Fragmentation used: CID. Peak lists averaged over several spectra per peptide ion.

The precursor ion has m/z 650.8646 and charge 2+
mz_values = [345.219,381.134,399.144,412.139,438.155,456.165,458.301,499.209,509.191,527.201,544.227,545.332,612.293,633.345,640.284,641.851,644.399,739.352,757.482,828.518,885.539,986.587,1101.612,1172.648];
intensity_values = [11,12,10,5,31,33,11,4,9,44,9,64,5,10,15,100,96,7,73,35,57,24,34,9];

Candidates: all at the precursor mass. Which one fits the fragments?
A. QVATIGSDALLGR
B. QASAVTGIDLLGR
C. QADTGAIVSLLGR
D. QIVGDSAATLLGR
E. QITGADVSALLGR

QADTGAIVSLLGR, option C.

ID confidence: 99%
What each peak is: y3 (345.219) | b4-NH3 (399.144) | b5-NH3 (456.165) | y4 (458.301) | b6-NH3 (527.201) | b6 (544.227) | y5 (545.332) | b7-NH3 (640.284) | parent-H2O^2 (641.851) | y6 (644.399) | b8-NH3 (739.352) | y7 (757.482) | y8 (828.518) | y9 (885.539) | y10 (986.587) | y11 (1101.612) | y12 (1172.648)